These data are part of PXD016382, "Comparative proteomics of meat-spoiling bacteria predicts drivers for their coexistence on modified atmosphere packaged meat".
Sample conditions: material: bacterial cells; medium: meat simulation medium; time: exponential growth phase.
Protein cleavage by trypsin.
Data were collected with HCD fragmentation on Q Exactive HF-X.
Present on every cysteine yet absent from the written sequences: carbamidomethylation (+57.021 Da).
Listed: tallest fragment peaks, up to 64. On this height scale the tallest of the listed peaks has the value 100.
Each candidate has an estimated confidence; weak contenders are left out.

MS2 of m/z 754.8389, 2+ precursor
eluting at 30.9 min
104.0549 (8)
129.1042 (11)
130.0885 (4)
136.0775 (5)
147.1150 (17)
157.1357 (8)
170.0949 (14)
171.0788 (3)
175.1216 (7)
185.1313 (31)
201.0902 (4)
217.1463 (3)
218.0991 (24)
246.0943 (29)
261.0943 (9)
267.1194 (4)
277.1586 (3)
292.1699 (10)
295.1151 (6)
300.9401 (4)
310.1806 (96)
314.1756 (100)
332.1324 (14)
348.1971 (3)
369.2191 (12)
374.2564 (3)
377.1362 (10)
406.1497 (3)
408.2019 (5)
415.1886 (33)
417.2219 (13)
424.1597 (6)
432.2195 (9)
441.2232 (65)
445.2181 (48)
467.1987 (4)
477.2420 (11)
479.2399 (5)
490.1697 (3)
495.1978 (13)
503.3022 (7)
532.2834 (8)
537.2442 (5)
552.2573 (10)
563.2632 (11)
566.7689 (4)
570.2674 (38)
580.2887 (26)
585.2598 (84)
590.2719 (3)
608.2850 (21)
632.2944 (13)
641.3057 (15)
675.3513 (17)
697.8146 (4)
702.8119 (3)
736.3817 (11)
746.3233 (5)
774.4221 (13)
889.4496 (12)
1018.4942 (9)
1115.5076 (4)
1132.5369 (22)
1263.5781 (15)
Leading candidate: NMMNEDVGDEAKR
Estimated confidence: confident
Modified residues: none
Molecular formula: C58H97N19O24S2
Theoretical neutral mass: 1507.6395 Da
Bond coverage: 10 of 12
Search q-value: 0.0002
Neutral mass: 1507.663 Da
Order taken from the database: G8-D9, A11-K12
Identified fragments: 246.09 -> b2, 218.10 -> a2, 1132.54 -> y10, 675.35 -> y6, 1263.58 -> y11, 632.29 -> y11^2, 774.42 -> y7, 889.45 -> y8, 377.14 -> b3, 1018.49 -> y9, 104.05 -> imm M, 175.12 -> y1, 503.30 -> y4, 746.32 -> precursor-NH3^2, 697.81 -> y12^2, 566.77 -> y10^2, 1115.51 -> y10-NH3, 374.26 -> y3, 490.17 -> int. MNED